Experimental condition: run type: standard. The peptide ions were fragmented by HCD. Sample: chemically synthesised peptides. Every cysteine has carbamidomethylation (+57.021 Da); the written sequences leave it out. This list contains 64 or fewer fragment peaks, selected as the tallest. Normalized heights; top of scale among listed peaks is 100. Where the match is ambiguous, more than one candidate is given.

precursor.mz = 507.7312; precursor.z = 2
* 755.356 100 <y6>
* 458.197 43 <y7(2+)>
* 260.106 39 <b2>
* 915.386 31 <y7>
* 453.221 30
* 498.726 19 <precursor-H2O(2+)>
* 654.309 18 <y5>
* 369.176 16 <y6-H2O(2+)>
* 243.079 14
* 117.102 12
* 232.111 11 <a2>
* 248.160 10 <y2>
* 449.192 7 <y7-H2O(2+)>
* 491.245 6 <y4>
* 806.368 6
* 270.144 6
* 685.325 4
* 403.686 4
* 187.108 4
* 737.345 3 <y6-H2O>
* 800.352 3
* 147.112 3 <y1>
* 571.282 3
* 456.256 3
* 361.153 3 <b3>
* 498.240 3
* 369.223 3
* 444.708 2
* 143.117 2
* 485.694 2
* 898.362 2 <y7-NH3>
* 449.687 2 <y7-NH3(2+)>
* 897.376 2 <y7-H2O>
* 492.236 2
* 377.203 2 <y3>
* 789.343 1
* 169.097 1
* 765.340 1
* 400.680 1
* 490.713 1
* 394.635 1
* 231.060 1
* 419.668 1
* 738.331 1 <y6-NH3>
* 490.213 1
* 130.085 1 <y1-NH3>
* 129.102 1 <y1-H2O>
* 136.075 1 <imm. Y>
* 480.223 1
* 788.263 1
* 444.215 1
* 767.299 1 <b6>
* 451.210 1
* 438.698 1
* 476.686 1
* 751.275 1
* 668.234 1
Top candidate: VCTYNETK
Certainty: almost certain
Formula: C42H67N11O16S | Theoretical neutral mass: 1013.4488 Da | Precursor mass error: -0.9 ppm | Matched intensity: 72% | Measured neutral mass: 1013.448 Da | Order not shown by the fragments: none